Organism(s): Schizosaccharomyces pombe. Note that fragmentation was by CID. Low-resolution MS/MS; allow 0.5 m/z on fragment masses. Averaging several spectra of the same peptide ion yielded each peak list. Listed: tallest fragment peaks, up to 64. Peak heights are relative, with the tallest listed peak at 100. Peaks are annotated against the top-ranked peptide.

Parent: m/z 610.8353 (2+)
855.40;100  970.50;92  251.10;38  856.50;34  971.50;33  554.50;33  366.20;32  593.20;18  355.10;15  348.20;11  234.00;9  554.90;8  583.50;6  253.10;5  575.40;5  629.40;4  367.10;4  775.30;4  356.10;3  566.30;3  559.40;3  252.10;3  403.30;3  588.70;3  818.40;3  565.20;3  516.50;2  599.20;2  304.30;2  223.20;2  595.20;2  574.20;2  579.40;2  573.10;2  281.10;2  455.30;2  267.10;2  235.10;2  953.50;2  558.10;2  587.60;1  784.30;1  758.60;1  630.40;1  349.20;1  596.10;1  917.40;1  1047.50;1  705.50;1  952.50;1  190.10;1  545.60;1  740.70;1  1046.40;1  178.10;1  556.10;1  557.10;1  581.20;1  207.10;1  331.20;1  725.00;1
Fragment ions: 855.40: y7 | 970.50: y8 | 251.10: b2 | 856.50: y7 13C | 971.50: y8 13C | 554.50: y9++ | 366.20: b3 | 348.20: b3-H2O | 629.40: y5 | 367.10: b3 13C | 403.30: y3 | 818.40: b7 | 304.30: y2 | 223.20: a2 | 574.20: b5-H2O | 630.40: y5 13C
Proposed sequence: IHDPELLVER - confident, 99%
Chemical formula: C54H89N15O17 | Share of listed intensity explained: 75% | Protein match: Aspartate--tRNA ligase, cytoplasmic (dps1, O74407) | Protein positions: 510-519